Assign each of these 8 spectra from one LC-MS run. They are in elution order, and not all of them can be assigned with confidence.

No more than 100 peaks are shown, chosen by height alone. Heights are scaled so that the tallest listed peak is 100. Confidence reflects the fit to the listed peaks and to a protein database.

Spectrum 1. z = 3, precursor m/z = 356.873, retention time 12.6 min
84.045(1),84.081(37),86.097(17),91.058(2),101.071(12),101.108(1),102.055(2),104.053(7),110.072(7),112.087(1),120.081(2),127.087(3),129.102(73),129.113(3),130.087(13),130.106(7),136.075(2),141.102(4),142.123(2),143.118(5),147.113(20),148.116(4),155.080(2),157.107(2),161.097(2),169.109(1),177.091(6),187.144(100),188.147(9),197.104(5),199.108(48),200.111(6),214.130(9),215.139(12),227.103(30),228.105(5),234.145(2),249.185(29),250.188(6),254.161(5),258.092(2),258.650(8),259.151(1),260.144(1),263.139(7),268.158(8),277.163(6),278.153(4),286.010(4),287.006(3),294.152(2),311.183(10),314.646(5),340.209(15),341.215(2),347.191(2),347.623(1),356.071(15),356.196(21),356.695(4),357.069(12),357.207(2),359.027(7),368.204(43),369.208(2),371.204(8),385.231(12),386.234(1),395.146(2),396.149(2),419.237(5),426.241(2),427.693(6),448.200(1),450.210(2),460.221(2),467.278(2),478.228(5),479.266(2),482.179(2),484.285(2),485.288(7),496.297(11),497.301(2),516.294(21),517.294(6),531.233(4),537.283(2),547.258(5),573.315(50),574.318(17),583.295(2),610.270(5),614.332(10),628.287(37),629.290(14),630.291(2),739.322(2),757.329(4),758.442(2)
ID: none found
Observed mass: 1067.597 Da

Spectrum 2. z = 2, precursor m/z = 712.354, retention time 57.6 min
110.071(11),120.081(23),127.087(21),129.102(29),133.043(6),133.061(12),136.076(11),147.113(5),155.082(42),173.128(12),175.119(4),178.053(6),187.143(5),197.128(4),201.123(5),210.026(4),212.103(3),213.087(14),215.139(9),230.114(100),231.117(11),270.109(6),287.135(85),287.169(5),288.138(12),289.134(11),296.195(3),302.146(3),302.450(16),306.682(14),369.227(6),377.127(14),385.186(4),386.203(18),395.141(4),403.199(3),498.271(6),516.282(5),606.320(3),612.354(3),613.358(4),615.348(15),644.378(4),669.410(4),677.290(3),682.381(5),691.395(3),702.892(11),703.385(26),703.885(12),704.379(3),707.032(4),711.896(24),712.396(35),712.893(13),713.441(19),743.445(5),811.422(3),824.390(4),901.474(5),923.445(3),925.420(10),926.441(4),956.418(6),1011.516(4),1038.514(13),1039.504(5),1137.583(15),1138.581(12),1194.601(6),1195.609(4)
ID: FSC(cam)KPGFTIVGPN - very strong
Theoretical neutral mass: 1422.6966 Da | Observed mass: 1422.693 Da
Fragment assignments:
| m/z | ion |
|---|---|
| 120.081 | imm. F |
| 127.087 | internal-PG-CO |
| 133.043 | imm. C(cam) |
| 133.061 | y1 |
| 155.082 | internal-PG |
| 187.143 | internal-TI-CO |
| 197.128 | internal-TI-H2O |
| 212.103 | y2-H2O |
| 213.087 | y2-NH3 |
| 215.139 | internal-TI |
| 230.114 | y2 |
| 231.117 | y2 M+1 |
| 270.109 | y3-NH3 |
| 287.135 | y3 |
| 288.138 | y3 M+1 |
| 289.134 | internal-C(cam)K |
| 377.127 | b3-H2O |
| 386.203 | y4 |
| 395.141 | b3 |
| 403.199 | internal-PGFT |
| 516.282 | internal-PGFTI |
| 615.348 | internal-PGFTIV |
| 824.390 | b7 |
| 901.474 | y9 |
| 925.420 | b8 |
| 1038.514 | b9 |
| 1137.583 | b10 |
| 1138.581 | b10 M+1 |
| 1194.601 | b11 |
| 1195.609 | b11 M+1 |

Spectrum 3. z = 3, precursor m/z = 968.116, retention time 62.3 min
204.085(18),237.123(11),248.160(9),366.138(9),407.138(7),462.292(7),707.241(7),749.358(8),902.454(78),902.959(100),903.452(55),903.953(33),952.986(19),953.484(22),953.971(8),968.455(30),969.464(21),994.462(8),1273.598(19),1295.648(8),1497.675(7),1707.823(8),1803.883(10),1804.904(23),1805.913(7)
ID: YTC(cam)QGNSWTPPISN(deam)SLTC(cam)EKDTLTK - weak or YTC(cam)QGNSWTPPISNSLTC(cam)EKDTLTK selected as M+1 - very weak or YTC(cam)QGN(deam)SWTPPISNSLTC(cam)EKDTLTK - very weak or YTC(cam)Q(deam)GNSWTPPISNSLTC(cam)EKDTLTK - very weak
Observed mass: 2901.326 Da
Fragment assignments, taking the likeliest candidate:
| m/z | ion |
|---|---|
| 237.123 | a2 |
| 248.160 | y2 |
| 407.138 | b3-H2O |
| 462.292 | y4 |
| 707.241 | b6-NH3 |
| 749.358 | y13++ |
| 902.959 | y16++ |
| 1295.648 | y11 |
| 1804.904 | y16 |
| 1805.913 | y16 M+1 |

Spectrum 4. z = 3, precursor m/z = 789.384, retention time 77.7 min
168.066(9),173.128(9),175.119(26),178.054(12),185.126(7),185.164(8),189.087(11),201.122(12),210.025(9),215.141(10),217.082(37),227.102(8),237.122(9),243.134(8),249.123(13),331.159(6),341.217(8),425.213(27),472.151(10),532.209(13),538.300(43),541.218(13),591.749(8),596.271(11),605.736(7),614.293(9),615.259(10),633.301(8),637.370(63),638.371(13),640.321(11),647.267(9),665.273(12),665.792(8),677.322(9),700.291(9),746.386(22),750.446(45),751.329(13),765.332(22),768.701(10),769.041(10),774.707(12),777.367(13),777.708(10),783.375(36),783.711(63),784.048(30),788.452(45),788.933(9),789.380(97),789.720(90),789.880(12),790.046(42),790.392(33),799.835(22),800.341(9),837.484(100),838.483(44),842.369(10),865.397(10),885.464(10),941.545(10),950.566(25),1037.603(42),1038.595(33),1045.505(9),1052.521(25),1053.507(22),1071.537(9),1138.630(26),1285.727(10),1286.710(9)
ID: EFSHLGKEDFTSLSLVLYSR with a calcium ion in place of two protons (+37.947 Da); the site is not settled - strong
Observed mass: 2365.130 Da
Fragment assignments:
| m/z | ion |
|---|---|
| 173.128 | internal-SL-CO |
| 175.119 | y1 |
| 189.087 | internal-TS |
| 201.122 | internal-SL |
| 249.123 | a2 |
| 425.213 | y3 |
| 532.209 | b9-H2O++ |
| 538.300 | y4 |
| 541.218 | b9++ |
| 596.271 | b5-H2O |
| 605.736 | b10-H2O++ |
| 614.293 | b5 |
| 637.370 | y5 |
| 638.371 | y5 M+1 |
| 665.273 | b11++ |
| 700.291 | b12-NH3++ |
| 750.446 | y6 |
| 765.332 | b13++ |
| 783.375 | precursor-H2O+++ |
| 783.711 | precursor-NH3+++ |
| 784.048 | precursor-NH3+++ M+1 |
| 789.380 | precursor+++ |
| 789.720 | precursor+++ M+1 |
| 799.835 | b14-H2O++ |
| 800.341 | b14-H2O++ M+1 |
| 837.484 | y7 |
| 838.483 | y7 M+1 |
| 865.397 | b15++ |
| 950.566 | y8 |
| 1037.603 | y9 |
| 1045.505 | y18++ |
| 1138.630 | y10 |
| 1285.727 | y11 |

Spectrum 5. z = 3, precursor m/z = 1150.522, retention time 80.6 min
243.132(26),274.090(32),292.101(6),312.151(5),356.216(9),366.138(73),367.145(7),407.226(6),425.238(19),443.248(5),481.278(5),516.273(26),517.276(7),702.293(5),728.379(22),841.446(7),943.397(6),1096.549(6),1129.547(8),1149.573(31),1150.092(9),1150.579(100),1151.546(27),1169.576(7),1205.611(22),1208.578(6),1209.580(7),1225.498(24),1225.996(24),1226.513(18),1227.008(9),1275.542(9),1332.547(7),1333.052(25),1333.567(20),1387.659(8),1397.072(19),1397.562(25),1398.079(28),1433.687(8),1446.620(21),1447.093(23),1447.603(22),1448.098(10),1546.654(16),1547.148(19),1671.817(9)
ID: ELISLVEDVSSNYDGC(cam)C(cam)EGDVVQC(cam)IRDTSK selected as M+2 - strong
Theoretical neutral mass: 3446.5276 Da | Observed mass: 3448.544 Da (M+2 peak)
Fragment assignments:
| m/z | ion |
|---|---|
| 243.132 | b2 |
| 356.216 | b3 |
| 425.238 | b4-H2O |
| 443.248 | b4 |
| 1225.498 | y21++ |
| 1225.996 | y21++ M+1 |
| 1332.547 | y23++ |
| 1333.052 | y23++ M+1 |
| 1397.072 | y24++ |
| 1397.562 | y24++ M+1 |
| 1546.654 | y27++ |
| 1547.148 | y27++ M+1 |

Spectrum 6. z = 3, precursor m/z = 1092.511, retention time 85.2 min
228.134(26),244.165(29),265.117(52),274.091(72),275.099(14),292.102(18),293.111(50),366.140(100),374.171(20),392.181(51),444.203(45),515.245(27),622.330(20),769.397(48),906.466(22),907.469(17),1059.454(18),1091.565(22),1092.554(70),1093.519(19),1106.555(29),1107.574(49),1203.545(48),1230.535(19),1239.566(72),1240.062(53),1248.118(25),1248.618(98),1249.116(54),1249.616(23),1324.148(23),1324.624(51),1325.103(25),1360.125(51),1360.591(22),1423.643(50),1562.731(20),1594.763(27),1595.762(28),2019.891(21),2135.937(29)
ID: no reliable match
Observed mass: 3274.511 Da

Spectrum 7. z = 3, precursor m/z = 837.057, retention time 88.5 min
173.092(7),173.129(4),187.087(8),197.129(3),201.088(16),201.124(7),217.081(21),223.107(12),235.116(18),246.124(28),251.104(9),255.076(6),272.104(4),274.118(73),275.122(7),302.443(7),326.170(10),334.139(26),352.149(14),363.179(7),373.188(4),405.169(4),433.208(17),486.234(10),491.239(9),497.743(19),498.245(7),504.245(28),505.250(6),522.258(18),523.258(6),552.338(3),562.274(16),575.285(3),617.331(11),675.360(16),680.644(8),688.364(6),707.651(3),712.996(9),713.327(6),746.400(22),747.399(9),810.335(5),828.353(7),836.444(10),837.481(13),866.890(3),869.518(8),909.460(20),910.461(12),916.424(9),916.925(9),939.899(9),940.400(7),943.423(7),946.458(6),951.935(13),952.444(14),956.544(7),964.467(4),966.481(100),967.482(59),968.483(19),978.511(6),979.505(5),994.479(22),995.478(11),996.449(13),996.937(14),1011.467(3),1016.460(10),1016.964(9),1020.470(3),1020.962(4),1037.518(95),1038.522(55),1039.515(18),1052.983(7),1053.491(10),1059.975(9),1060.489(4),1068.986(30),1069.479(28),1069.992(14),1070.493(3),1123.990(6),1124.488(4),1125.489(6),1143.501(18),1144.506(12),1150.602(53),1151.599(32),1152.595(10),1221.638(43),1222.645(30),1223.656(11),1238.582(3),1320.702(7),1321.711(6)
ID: SWVPHTFESELSDPVELLVAES, carrying a potassium ion in place of a proton (+37.956 Da) at an undetermined site - weak
Observed mass: 2508.149 Da
Fragment assignments:
| m/z | ion |
|---|---|
| 217.081 | y2-H2O |
| 246.124 | a2 |
| 274.118 | b2 |
| 275.122 | b2 M+1 |
| 373.188 | b3 |
| 712.996 | y19+++ |
| 713.327 | y19+++ M+1 |
| 939.899 | b16++ |
| 940.400 | b16++ M+1 |
| 994.479 | y9 |
| 995.478 | y9 M+1 |
| 996.449 | b17++ |
| 1011.467 | y18-H2O++ |
| 1020.470 | y18++ |
| 1052.983 | b18++ |
| 1053.491 | b9-H2O |
| 1059.975 | y19-H2O++ |
| 1068.986 | y19++ |
| 1069.479 | y19++ M+1 |

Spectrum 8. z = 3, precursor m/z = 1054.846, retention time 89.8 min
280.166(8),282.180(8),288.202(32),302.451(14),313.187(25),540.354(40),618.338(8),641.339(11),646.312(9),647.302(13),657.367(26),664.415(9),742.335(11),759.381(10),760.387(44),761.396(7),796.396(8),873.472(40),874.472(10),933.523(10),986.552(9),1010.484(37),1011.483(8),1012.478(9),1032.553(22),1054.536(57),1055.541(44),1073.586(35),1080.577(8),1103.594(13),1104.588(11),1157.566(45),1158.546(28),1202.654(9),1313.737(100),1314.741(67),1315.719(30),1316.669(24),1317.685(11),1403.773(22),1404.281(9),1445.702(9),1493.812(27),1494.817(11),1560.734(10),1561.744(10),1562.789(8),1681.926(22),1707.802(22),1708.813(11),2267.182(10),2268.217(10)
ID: DVDKEFYLFPTVFDENESLLLEDN(deam)IR selected as M+1 - strong
Theoretical neutral mass: 3160.5128 Da | Observed mass: 3161.516 Da (M+1 peak)
Fragment assignments:
| m/z | ion |
|---|---|
| 288.202 | y2 |
| 647.302 | y5 |
| 760.387 | y6 |
| 761.396 | y6 M+1 |
| 873.472 | y7 |
| 874.472 | y7 M+1 |
| 986.552 | y8 |
| 1010.484 | b8 |
| 1011.483 | b8 M+1 |
| 1012.478 | b8 M+2 |
| 1073.586 | y9 |
| 1157.566 | b9 |
| 1316.669 | y11 |
| 1445.702 | y12 |
| 1560.734 | y13 |
| 1561.744 | y13 M+1 |
| 1707.802 | y14 |
| 1708.813 | y14 M+1 |

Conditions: Organism(s): Homo sapiens. Plasma depleted of six abundant proteins (Hu6 affinity cartridge), short SDS-PAGE migration, single band excised, trypsin digestion, label-free LC-MS/MS on Q Exactive HF. Conditions of this sample: material: depleted plasma; time: baseline; treatment: none (pre-treatment); clinical group: axial spondyloarthritis, non-responder. Digested with trypsin. MS instrument: Q Exactive HF.